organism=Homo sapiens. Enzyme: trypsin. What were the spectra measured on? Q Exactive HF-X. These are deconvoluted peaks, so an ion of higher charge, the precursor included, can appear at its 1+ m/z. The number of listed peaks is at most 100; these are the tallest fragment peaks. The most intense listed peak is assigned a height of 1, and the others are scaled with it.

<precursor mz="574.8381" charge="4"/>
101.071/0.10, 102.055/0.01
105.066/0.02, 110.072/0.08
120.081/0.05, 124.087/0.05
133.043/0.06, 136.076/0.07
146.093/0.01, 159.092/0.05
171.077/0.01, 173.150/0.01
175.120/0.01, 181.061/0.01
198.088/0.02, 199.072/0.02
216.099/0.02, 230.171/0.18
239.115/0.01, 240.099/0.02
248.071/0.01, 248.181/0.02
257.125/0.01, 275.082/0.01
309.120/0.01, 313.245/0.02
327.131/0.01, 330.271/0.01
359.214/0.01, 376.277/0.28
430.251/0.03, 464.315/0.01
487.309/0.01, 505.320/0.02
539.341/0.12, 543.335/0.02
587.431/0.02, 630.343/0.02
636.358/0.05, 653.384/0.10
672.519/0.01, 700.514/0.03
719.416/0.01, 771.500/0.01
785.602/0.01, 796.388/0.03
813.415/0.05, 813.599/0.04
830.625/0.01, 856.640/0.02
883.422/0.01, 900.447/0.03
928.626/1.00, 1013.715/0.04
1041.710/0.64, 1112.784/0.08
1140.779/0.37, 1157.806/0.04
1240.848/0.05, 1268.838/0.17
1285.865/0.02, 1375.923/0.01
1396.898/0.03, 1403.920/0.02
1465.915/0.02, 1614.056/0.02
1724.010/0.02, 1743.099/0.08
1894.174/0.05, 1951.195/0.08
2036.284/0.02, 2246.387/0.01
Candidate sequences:
#1 [TMT6plex]-K[TMT6plex]LLDLVQQSC[Carbamidomethyl]NYK[TMT6plex] [99%]
Modifications: a TMT 6/10/11-plex tag on the N-terminus, a TMT 6/10/11-plex tag on K1, carbamidomethylation on C10 and a TMT 6/10/11-plex tag on K13 | Formula: C94[13C]12H177N22[15N]3O28S | Backbone bonds with an ion: 12 of 12 | Species: Homo sapiens | Observed mass: 2295.323 Da | Order taken from the database: none
Ions assigned: Q immonium at 101.071, C(cam) immonium at 133.043, Y immonium at 136.076, int QS-H2O at 198.088, int QS at 216.099, cleaved tag at 230.171, int SC[Carbamidomethyl] at 248.071, int QQ at 257.125, int C[Carbamidomethyl]N at 275.082, y1 at 376.277, y2 at 539.341, b1 at 587.431, y3-NH3 at 636.358, y3 at 653.384, a2 at 672.519, b2 at 700.514, a3 at 785.602, y4-NH3 at 796.388, y4 at 813.415, b3 at 813.599, y5-NH3 at 883.422, y5 at 900.447, b4 at 928.626, a5 at 1013.715, b5 at 1041.710, a6 at 1112.784, b6 at 1140.779, a7 at 1240.848, b7 at 1268.838, b8 at 1396.898, b9-H2O at 1465.915